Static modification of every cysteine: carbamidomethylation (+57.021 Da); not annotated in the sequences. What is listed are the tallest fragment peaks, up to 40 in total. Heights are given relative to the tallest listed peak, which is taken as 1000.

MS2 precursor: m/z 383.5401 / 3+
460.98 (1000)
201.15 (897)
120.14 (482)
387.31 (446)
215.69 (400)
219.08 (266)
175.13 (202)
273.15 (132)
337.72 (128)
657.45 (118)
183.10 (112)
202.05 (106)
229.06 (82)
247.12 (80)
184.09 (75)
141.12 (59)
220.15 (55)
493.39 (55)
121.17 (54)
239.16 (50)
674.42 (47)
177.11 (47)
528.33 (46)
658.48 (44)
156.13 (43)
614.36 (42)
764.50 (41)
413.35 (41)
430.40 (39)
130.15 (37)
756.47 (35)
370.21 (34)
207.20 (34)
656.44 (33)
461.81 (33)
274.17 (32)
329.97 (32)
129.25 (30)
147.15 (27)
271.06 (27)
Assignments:
| m/z | ion |
|---|---|
| 175.13 | y1 +R |
| 430.40 | y3 +VR |
| 215.69 | y3++ |
| 273.15 | y4++ +D |
| 674.42 | y5 +E |
| 337.72 | y5++ |
| 387.31 | y6++ +V |
| 460.98 | y7++ +F |
| 229.06 | b2 +DL |
| 413.35 | y3-NH3 |
| 657.45 | y5-NH3 |
| 201.15 | a2 |
| 120.14 | imm F |
| 658.48 | y5-NH3 isotope |
Best hit: DLFVEDVRR
Confidence in the match: 0.99
Competing matches: none in contention
Molecular formula: C50H81N15O16
Calculated mass: 1147.5986 Da
Backbone bonds with an ion: 6 of 8
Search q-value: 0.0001
Measured neutral mass: 1147.598 Da

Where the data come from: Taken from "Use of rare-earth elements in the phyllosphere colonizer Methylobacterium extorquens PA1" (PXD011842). Sample from Methylorubrum extorquens PA1. The sample: strain: PA1; material: bacterial cells; setting: in planta (Arabidopsis thaliana phyllosphere). Enzymatic digestion was performed using trypsin. Instrument: Orbitrap Fusion, HCD. Expect fragment mass errors of up to 0.5 m/z.